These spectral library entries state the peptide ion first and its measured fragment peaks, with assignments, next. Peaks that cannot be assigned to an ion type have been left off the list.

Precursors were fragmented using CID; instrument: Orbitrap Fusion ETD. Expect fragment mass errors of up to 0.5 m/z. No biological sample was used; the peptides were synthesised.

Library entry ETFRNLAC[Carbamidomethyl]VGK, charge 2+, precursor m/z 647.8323
203.98	141 "y2"
303.12	131 "y3"
459.12	129 "y8 2+"
463.15	196 "y4"
464.22	33 "y4 isotope"
534.16	201 "b4 or y5"
583.33	309 "y10 2+"
630.21	116 "b5-H2O or y6-NH3"
638.64	999 "parent-H2O 2+"
733.33	32 "a6"
761.34	176 "y7 or b6"
814.39	89 "b7-H2O"
832.31	361 "b7"
833.35	86 "b7 isotope"
964.40	38 "a8"
974.30	53 "b8-H2O"
992.38	267 "b8"
993.42	61 "b8 isotope"
1063.49	92 "a9"
1073.40	72 "b9-H2O"
1091.43	488 "b9"
1092.52	114 "b9 isotope"
1148.43	248 "b10"
1149.46	78 "b10 isotope"
Match confidence: near certain

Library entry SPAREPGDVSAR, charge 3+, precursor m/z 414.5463
184.99	78 "b2"
256.05	37 "b3"
333.09	280 "y3"
351.22	111 "y7 2+"
385.65	999 "y11 3+"
405.46	241 "b8 2+"
408.64	280 "parent-H2O 3+"
432.20	156 "y4"
433.17	32 "y4 isotope"
455.28	131 "b9 2+"
493.85	138 "y9 2+"
529.17	640 "y10 2+"
541.22	68 "b5"
547.20	77 "y5"
548.18	28 "y5 isotope"
577.94	154 "y11 2+"
604.20	45 "y6"
810.25	43 "b8"
Match confidence: near certain